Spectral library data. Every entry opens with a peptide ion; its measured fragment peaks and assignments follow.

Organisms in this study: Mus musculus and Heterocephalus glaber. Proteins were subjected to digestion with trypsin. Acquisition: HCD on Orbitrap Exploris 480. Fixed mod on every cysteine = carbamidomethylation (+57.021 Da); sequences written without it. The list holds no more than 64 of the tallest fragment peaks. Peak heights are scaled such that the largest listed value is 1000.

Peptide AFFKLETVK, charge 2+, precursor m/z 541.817
{864.520, 720} <y7>
{837.460, 87} <b7>
{819.447, 82} <b7-18>
{763.371, 78}
{761.853, 210}
{761.353, 56}
{736.402, 83} <b6>
{718.429, 163}
{717.452, 508} <y6>
{712.327, 869}
{711.830, 365}
{711.320, 101}
{700.408, 52}
{691.846, 170}
{647.349, 61}
{638.296, 104}
{635.307, 128}
{626.789, 95}
{601.336, 66}
{589.355, 622} <y5>
{580.776, 209}
{580.275, 109}
{571.347, 92} <y5-18>
{553.339, 60}
{524.319, 87}
{523.261, 249}
{522.760, 172}
{522.264, 98}
{506.295, 237} <y8(2+)>
{482.750, 213}
{476.271, 143} <y4>
{458.262, 52} <y4-18>
{454.264, 60}
{432.765, 288} <y7(2+)>
{425.245, 55}
{411.234, 88}
{366.178, 47} <b3>
{359.230, 65} <y6(2+)>
{347.230, 170} <y3>
{333.197, 60}
{332.692, 59}
{287.109, 51}
{276.170, 185} <int FK>
{267.151, 57}
{246.182, 74} <y2>
{242.151, 96}
{227.966, 186}
{227.934, 661}
{219.113, 337} <b2>
{201.124, 53} <int TV>
{199.145, 59}
{197.128, 63}
{191.118, 817} <a2>
{175.119, 281}
{173.129, 58} <int TV-28>
{171.149, 323}
{147.113, 344} <y1>
{136.076, 138}
{131.118, 64}
{130.087, 220} <y1-17>
{129.103, 693} <y1-18>
{120.081, 1000} <immonium F>
{112.087, 54}
{110.072, 62}
Certainty: 0.99

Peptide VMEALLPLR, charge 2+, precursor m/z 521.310
{942.538, 125} <y8>
{811.509, 658} <y7>
{793.499, 132} <y7-18>
{682.454, 298} <y6>
{616.841, 63}
{611.423, 170} <y5>
{498.339, 191} <y4>
{385.258, 312} <y3>
{368.230, 162} <y3-17>
{351.202, 88}
{231.117, 97} <b2>
{227.944, 1000}
{216.698, 72}
{203.121, 371} <a2>
{175.119, 113} <y1>
{160.042, 76}
{155.119, 186}
{145.098, 108}
{129.102, 94}
{120.081, 73}
Certainty: 0.99

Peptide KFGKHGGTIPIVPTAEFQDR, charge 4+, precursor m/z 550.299
{1152.593, 84}
{1136.640, 85}
{1025.596, 102}
{1002.434, 115}
{987.558, 163}
{963.453, 1000} <y8>
{945.451, 410} <y8-18>
{931.405, 87}
{926.525, 360} <b9>
{908.515, 112} <b9-18>
{876.378, 289}
{872.549, 109}
{866.401, 673} <y7>
{848.398, 81} <y7-18>
{829.454, 125}
{765.354, 746} <y6>
{743.508, 79}
{694.320, 360} <y5>
{630.420, 94}
{618.367, 227} <b12(2+)>
{604.369, 110}
{568.832, 682} <b11(2+)>
{565.274, 384} <y4>
{561.825, 120}
{560.326, 115} <b11-17(2+)>
{554.837, 326}
{512.291, 743} <b10(2+)>
{503.785, 194} <b10-18(2+) isotope>
{503.286, 191} <b10-18(2+)>
{498.295, 238}
{497.798, 143}
{494.285, 115}
{490.281, 88}
{489.286, 135}
{483.718, 175}
{482.230, 567} <y8(2+)>
{463.765, 944} <b9(2+)>
{461.282, 79}
{455.751, 188}
{454.760, 132} <b9-18(2+)>
{449.767, 120}
{446.744, 109}
{441.752, 83}
{436.777, 104}
{418.206, 150} <y3>
{358.162, 138}
{284.124, 101}
{234.144, 109}
{229.118, 101}
{228.135, 91}
{227.965, 195}
{227.933, 686}
{211.144, 246} <int IP>
{199.108, 142} <int PT>
{183.149, 388} <int IP-28>
{181.098, 143} <int PT-18>
{175.119, 256} <y1>
{171.114, 262} <int PT-28>
{147.113, 97}
{143.118, 177}
{141.103, 117}
{136.076, 75}
{129.102, 385}
{120.081, 159} <immonium F>
Certainty: 0.99

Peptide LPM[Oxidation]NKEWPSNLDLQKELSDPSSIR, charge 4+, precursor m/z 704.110
{1340.671, 41}
{1259.661, 31} <y11>
{1132.600, 63}
{1131.610, 110} <y10>
{1043.031, 40} <y18(2+)>
{1003.505, 226} <y9>
{985.501, 31} <y9-18>
{949.999, 177} <y17(2+)>
{941.481, 31} <y17-17(2+)>
{929.468, 35}
{915.438, 73} <b7>
{901.464, 152} <y16(2+)>
{901.124, 35}
{900.777, 44} <y23(3+)>
{874.463, 240} <y8>
{857.950, 68} <y15(2+)>
{851.446, 35} <b7-64>
{802.356, 89} <int PM[Oxidation]NKEW>
{800.933, 62} <y14(2+)>
{768.387, 31}
{761.380, 252} <y7>
{744.389, 121} <y13(2+)>
{738.351, 47}
{729.359, 41} <b6>
{721.346, 79} <b12(2+)>
{715.010, 30}
{713.338, 31}
{686.878, 76} <y12(2+)>
{676.088, 81} <y23(4+) isotope>
{675.841, 96} <y23(4+)>
{674.346, 98} <y6>
{671.833, 44}
{671.585, 31}
{671.339, 44}
{664.801, 79}
{647.332, 40} <b16(3+)>
{633.666, 60} <y17(3+)>
{621.827, 35} <y11-17(2+)>
{616.276, 43} <int PM[Oxidation]NKE>
{614.316, 29}
{598.272, 45} <b10-18(2+)>
{566.302, 60} <y10(2+)>
{559.320, 1000} <y5>
{527.247, 90} <int PSNLD>
{487.238, 34}
{462.271, 49} <y4>
{450.209, 50}
{444.225, 69} <int KEW>
{436.213, 55}
{412.219, 31} <int PSNL>
{401.681, 62}
{387.686, 78}
{375.234, 30} <y3>
{299.135, 33} <int PSN>
{280.163, 86} <y5(2+)>
{240.135, 57}
{227.956, 55}
{211.145, 32} <b2>
{185.093, 32} <int PS>
{183.149, 38} <a2>
{175.120, 56} <y1>
{159.092, 112} <immonium W>
{130.065, 53}
{129.102, 132}
Certainty: 0.99